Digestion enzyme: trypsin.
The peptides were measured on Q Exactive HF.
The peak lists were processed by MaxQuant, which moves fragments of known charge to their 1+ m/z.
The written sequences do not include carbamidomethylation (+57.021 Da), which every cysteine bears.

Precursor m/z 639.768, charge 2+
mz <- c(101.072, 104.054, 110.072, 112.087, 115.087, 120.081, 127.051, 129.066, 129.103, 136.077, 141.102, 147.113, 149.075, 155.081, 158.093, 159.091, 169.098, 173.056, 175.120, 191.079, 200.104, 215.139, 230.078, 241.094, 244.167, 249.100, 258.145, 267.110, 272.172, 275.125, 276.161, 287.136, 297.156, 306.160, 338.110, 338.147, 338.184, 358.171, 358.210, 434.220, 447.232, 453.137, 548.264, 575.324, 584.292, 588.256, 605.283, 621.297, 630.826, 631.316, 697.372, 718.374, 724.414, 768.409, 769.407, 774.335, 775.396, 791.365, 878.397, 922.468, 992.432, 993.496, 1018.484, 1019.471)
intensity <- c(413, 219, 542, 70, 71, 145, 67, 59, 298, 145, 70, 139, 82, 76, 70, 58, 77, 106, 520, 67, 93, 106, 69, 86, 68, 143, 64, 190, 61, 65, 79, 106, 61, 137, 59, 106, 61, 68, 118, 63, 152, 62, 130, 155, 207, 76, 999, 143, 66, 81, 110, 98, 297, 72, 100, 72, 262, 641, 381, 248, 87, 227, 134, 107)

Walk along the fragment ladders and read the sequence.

With a charge of 2+, the precursor at m/z 639.768 amounts to 1277.521 Da as a neutral molecule.

y fragments, read from the C-terminus, starting with one water and one proton (19.018):
y1 175.120: +156.102 = R
y2 306.160: +131.040 = M
y3 434.220: +128.060 = Q
y4 548.264: +114.044 = N
y5 605.283: +57.019 = G
y6 791.365: +186.082 = W
y7 878.397: +87.032 = S
y8 992.432: +114.035 = N
Intact peptide (MH+) less the final y ion: 286.10 = unidentified residues

Starting from a proton (1.007), the b series reads from the N-terminus:
b2 173.056: +172.049 = maybe D + G; order not shown
b3 230.078: +57.022 = G

From b 230.078, y 992.432 and the neutral mass: 57.03 = G

What the steps support is (172.049 Da)GGNSWGNQMR; they leave the rest open.

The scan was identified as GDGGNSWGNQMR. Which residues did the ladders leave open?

GD weighs 172.048, for the gap of 172.049.
Peptide mass: 1277.521 Da (calculated).

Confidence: almost certain
Matched peaks:
605.283,y5
791.365,y6
175.120,y1
101.072,immonium Q
878.397,y7
104.054,immonium M
306.160,y2
548.264,y4
173.056,b2
992.432,y8
588.256,y5-NH3
774.335,y6-NH3
112.087,immonium R-NH3
158.093,y1-NH3
230.078,b3
434.220,y3
159.091,immonium W